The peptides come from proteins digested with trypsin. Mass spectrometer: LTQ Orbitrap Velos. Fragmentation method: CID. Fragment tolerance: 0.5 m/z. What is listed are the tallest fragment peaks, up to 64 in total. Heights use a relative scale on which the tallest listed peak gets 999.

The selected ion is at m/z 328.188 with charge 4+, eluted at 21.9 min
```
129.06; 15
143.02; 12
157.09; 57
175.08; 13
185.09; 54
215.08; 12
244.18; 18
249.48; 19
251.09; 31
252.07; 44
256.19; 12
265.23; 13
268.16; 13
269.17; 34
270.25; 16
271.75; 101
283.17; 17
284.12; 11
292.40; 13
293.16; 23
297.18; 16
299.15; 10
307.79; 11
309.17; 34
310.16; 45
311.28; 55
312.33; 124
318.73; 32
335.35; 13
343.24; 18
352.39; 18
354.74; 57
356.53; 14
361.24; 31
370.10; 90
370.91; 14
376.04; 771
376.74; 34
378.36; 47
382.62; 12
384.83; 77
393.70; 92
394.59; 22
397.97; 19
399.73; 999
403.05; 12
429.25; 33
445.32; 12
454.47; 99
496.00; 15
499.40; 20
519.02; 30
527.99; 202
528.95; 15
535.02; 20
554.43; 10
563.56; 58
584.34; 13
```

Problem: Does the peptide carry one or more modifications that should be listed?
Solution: Yes, it bears oxidation on M4.

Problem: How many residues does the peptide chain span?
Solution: Number of residues: 12.

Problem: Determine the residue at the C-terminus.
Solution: K, lysine.

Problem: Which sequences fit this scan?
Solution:
* LAAM[Oxidation]LHDIGKPK: 99%

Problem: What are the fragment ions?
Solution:
157.09	a2
185.09	b2
271.75	y5 2+
370.10	y10-H2O 3+
376.04	y10 3+
384.83	b7 2+
393.70	y11-H2O 3+
399.73	y11 3+
429.25	y4
454.47	y8 2+
527.99	y9 2+
563.56	y10 2+

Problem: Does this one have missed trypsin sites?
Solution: It has none.

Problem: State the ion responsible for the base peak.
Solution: You are looking at y11 3+ at m/z 399.73, which corresponds to the last 11 residues (AAMLHDIGKPK), charge 3+.